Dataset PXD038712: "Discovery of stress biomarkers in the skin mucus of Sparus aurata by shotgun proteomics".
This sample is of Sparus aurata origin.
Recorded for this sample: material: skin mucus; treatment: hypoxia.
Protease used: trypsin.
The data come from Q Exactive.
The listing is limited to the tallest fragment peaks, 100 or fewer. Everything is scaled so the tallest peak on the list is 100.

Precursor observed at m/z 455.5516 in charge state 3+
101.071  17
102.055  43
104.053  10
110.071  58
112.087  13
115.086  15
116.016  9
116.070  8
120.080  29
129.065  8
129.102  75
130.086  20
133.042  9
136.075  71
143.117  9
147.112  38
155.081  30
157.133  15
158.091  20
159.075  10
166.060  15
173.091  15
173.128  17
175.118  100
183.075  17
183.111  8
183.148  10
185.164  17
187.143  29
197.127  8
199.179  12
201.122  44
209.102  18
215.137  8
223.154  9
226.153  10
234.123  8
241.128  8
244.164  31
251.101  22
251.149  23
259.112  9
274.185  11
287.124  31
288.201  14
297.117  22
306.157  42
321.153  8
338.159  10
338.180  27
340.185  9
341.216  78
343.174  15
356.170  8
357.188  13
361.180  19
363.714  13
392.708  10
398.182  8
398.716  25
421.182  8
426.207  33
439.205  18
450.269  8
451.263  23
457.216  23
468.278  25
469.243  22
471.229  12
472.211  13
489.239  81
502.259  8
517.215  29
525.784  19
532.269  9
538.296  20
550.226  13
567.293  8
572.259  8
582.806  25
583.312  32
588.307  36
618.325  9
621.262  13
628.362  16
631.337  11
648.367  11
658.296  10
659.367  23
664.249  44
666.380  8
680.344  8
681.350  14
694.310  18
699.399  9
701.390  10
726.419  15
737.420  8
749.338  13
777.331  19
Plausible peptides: {"RAEC[Carbamidomethyl]M[Oxidation]LVQADR": "99%"}
Mods: carbamidomethylation on C4 and oxidation on M5; Theoretical neutral mass: 1363.6337 Da; Backbone bonds with an ion: 7 of 10; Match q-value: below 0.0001; Taxon: Sparus aurata; Observed mass: 1363.633 Da; Order not shown by the fragments: R1-E3, A9-D10
Fragment matches:
y1: 175.118
y4: 489.239
internal-LVQ: 341.216
b5: 664.249
immonium E: 102.055
y5: 588.307
b4: 517.215
y1-NH3: 158.091
y3: 361.180
b6: 777.331
immonium Q: 101.071
y3-H2O: 343.174
immonium R-NH3: 112.087
b3: 357.188
a6: 749.338
y4-NH3: 472.211
y4-H2O: 471.229
y6: 701.390
immonium M: 104.053
immonium C(cam): 133.042
b4²⁺: 259.112